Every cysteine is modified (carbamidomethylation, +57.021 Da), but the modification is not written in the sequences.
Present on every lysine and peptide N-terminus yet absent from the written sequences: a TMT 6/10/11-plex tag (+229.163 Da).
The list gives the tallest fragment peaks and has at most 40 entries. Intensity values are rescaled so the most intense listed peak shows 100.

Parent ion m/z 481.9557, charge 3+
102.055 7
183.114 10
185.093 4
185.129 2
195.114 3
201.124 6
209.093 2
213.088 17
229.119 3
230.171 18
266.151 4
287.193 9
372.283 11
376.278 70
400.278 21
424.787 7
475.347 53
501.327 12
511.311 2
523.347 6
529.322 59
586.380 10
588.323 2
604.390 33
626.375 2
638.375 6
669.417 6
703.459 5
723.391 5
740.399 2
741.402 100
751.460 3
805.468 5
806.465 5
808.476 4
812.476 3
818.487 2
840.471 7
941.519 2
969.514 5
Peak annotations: y1 +K 376.278, y2 +V 475.347, y3 +E 604.390, y4 +V 703.459, y5 +D 818.487, b1 +G 287.193, b2 +I 400.278, b3 +E 529.322, b4 +P 626.375, b5 +D 741.402, b6 +V 840.471, b7 +E 969.514, y3-H2O 586.380, b3-H2O 511.311, b5-H2O 723.391, a2 372.283, a3 501.327, a6 812.476, a7 941.519, int PD-CO 185.093, int VE-CO 201.124, int PD 213.088, int VE 229.119, imm E 102.055, intact tag 230.171
Possible sequences:
1) GIEPDVEVK (prob. 0.99)
Modifications: only the fixed ones | Chemical formula: C59[13C]8H112N12[15N]2O20 | Theoretical neutral mass: 1442.8386 Da | Precursor error: +4.6 ppm | Cleavages seen: 8 of 8 | Source protein: Carboxyl-terminal protease (Dhaf_4739, B8FYY2) | Species: Desulfitobacterium hafniense

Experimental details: The sample originates from Desulfitobacterium hafniense DCB-2. Sample conditions: strain: DCB-2; material: cells; extract: OFF-Gel peptide fraction; fraction: 01. Protein cleavage by trypsin. Acquired on Orbitrap Fusion Lumos with HCD.